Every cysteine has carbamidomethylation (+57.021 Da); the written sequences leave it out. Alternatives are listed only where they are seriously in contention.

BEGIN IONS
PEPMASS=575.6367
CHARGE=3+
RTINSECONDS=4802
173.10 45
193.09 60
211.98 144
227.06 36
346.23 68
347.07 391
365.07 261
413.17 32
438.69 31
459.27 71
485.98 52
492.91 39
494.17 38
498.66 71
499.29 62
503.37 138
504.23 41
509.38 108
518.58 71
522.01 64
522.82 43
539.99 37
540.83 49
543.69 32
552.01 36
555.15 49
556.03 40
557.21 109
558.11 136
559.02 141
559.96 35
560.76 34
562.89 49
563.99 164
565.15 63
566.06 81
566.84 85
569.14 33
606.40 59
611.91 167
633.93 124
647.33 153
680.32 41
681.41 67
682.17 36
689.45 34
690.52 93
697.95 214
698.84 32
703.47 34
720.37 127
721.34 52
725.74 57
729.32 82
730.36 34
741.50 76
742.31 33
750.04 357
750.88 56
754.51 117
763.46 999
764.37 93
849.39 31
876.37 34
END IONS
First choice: LIWSTQFENFLAQK, probability 0.99
Modified residues: none
Molecular formula: C82H121N19O22
Theoretical neutral mass: 1723.8934 Da
Mass error: -2.9 ppm
Matched intensity: 22%
Bond coverage: 9 of 13
Observed mass: 1723.888 Da
Fragment matches: 227.06 (b2); 346.23 (y3); 413.17 (b3); 459.27 (y4); 503.37 (b8++); 562.89 (y9++); 606.40 (y5); 633.93 (b10++); 690.52 (b11++); 720.37 (y6); 721.34 (y6 isotope); 729.32 (b6); 730.36 (b6 isotope); 750.04 (y12++); 849.39 (y7); 876.37 (b7)

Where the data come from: Protein cleavage by trypsin. For these spectra the fragmentation method was CID. Expect fragment mass errors of up to 0.5 m/z.